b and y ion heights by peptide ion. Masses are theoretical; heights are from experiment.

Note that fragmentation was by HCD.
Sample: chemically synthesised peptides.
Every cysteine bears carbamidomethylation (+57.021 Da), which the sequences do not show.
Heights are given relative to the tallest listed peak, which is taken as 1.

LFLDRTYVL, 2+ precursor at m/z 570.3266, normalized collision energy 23
132.102 0.35 [y1]
231.170 0.23 [y2]
261.160 0.37 [b2]
374.244 0.07 [b3]
455.245 0.15 [b7^2]
504.779 0.28 [b8^2]
645.372 0.07 [b5]
766.409 0.27 [y6]
879.493 1.00 [y7]
909.483 0.60 [b7]
1008.551 0.44 [b8]
1026.562 0.17 [y8]

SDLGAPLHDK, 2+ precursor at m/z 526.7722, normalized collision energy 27
147.113 0.03 [y1]
203.066 0.25 [b2]
262.140 0.08 [y2]
305.171 0.03 [y5^2]
316.150 0.13 [b3]
340.690 0.03 [y6^2]
369.201 0.05 [y7^2]
373.172 0.12 [b4]
399.199 0.13 [y3]
425.743 0.71 [y8^2]
444.209 0.19 [b5]
483.256 0.08 [y9^2]
512.283 0.03 [y4]
541.262 0.01 [b6]
609.336 0.90 [y5]
654.346 0.01 [b7]
680.373 0.19 [y6]
737.394 1.00 [y7]
791.405 0.03 [b8]
850.478 0.24 [y8]
906.432 0.03 [b9]
965.505 0.01 [y9]

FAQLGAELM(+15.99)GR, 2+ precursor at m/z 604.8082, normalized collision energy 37
175.119 0.11 [y1]
219.113 0.56 [b2]
232.140 0.20 [y2]
347.171 0.63 [b3]
379.176 0.14 [y3]
460.255 0.04 [b4]
492.260 0.26 [y4]
621.302 0.24 [y5]
692.340 0.18 [y6]
749.361 1.00 [y7]
862.445 0.39 [y8]
990.504 0.08 [y9]
1061.541 0.02 [y10]

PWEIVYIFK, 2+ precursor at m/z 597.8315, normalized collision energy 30
147.113 0.30 [y1]
284.139 0.78 [b2]
294.181 0.44 [y2]
407.265 0.16 [y3]
413.182 0.49 [b3]
526.266 0.20 [b4]
570.329 0.33 [y4]
625.334 0.15 [b5]
669.397 0.31 [y5]
782.481 0.38 [y6]
788.398 0.24 [b6]
901.482 0.06 [b7]
911.524 1.00 [y7]
1097.603 0.64 [y8]

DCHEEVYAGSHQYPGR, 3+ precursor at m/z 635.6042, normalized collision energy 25
175.119 0.09 [y1]
276.065 0.21 [b2]
329.193 0.28 [y3]
379.191 0.34 [y6^2]
413.124 0.28 [b3]
422.707 0.13 [y7^2]
451.217 0.23 [y8^2]
486.736 0.25 [y9^2]
492.257 0.44 [y4]
542.166 0.21 [b4]
568.268 0.40 [y10^2]
617.802 0.27 [y11^2]
620.315 0.51 [y5]
643.249 0.24 [b11^2]
671.209 0.18 [b5]
682.323 0.67 [y12^2]
707.278 0.43 [b12^2]
746.844 0.97 [y13^2]
757.374 0.19 [y6]
770.277 0.24 [b6]
788.810 0.18 [b13^2]
815.374 1.00 [y14^2]
844.406 0.08 [y7]
895.389 0.05 [y15^2]
901.427 0.17 [y8]
933.341 0.14 [b7]
972.465 0.10 [y9]
1004.378 0.07 [b8]
1061.399 0.09 [b9]
1148.431 0.11 [b10]

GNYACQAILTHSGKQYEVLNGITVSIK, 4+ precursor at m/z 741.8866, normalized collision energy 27
147.113 0.41 [y1]
172.072 0.73 [b2]
260.197 0.20 [y2]
335.135 0.85 [b3]
347.229 0.29 [y3]
406.172 0.28 [b4]
446.297 0.12 [y4]
547.345 0.56 [y5]
660.429 0.13 [y6]
696.388 0.17 [y19^3]
717.451 0.70 [y7]
800.448 0.12 [y22^3]
831.493 1.00 [y8]
853.792 0.87 [y23^3]
873.439 0.09 [b24^3]
877.471 0.70 [y24^3]
902.450 0.12 [b25^3]
931.825 0.20 [y25^3]
937.013 0.12 [y17^2]
944.578 0.51 [y9]
987.536 0.30 [y18^2]
1043.646 0.24 [y10]
1044.078 0.30 [y19^2]
1100.620 0.16 [y20^2]
1136.139 0.17 [y21^2]
1172.688 0.18 [y11]
1200.168 0.09 [y22^2]
1335.752 0.12 [y12]

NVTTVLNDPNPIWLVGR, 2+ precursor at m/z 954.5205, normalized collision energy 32
175.119 0.16 [y1]
214.119 0.18 [b2]
232.140 0.13 [y2]
315.166 0.04 [b3]
331.209 0.06 [y3]
444.293 0.08 [y4]
515.282 0.04 [b5]
630.372 0.09 [y5]
840.509 0.13 [y7]
954.552 0.27 [y8]
1051.605 1.00 [y9]
1166.632 0.09 [y10]
1280.675 0.23 [y11]
1393.759 0.31 [y12]
1492.827 0.04 [y13]
1694.922 0.04 [y15]

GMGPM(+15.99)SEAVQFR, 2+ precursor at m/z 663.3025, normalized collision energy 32
175.119 0.30 [y1]
189.069 0.07 [b2]
246.091 0.05 [b3]
322.187 0.16 [y2]
450.246 0.33 [y3]
492.234 0.04 [y8^2]
540.761 0.78 [y9^2]
549.314 0.26 [y4]
569.271 0.37 [y10^2]
620.352 0.58 [y5]
634.792 0.06 [y11^2]
749.394 0.32 [y6]
836.426 1.00 [y7]
983.461 0.24 [y8]
1080.514 0.07 [y9]
1137.536 0.11 [y10]